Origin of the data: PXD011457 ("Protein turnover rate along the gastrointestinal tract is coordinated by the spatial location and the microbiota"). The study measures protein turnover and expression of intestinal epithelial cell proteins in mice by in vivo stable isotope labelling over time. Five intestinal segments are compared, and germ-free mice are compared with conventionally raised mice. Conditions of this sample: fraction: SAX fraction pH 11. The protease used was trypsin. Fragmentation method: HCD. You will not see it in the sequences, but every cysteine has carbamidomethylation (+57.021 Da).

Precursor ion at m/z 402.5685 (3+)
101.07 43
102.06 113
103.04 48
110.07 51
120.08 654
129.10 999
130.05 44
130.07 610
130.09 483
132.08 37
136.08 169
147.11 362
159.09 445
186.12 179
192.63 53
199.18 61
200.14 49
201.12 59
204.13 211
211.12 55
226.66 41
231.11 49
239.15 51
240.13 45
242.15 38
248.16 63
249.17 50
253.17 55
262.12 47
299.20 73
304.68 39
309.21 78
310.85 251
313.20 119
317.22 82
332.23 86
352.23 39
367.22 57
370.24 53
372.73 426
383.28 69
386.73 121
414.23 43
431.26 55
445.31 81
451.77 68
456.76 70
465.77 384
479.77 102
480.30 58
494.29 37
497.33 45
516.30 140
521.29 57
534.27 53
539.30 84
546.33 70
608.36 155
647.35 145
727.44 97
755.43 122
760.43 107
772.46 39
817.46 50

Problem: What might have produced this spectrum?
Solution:
- ARRLQFWTK (99%)

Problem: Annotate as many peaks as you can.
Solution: 101.07 -> imm Q, 120.08 -> imm F, 129.10 -> y(1)-H2O, 130.09 -> y(1)-NH3, 147.11 -> y(1), 159.09 -> imm W, 192.63 -> b(3)(2+), 211.12 -> b(2)-NH3, 248.16 -> y(2), 249.17 -> b(4)(2+), 304.68 -> b(5)-NH3(2+), 313.20 -> b(5)(2+), 367.22 -> b(3)-NH3, 386.73 -> b(6)(2+), 479.77 -> b(7)(2+), 480.30 -> b(4)-NH3, 497.33 -> b(4), 521.29 -> b(8)-H2O(2+), 608.36 -> b(5)-NH3, 755.43 -> b(6)-NH3, 772.46 -> b(6)
Likely interfering peptide: LLRVYDLGKK, charge 3, m/z 402.25; its peaks: 332.23 -> y(3), 383.28 -> b(3), 445.31 -> y(4), 760.43 -> b(6)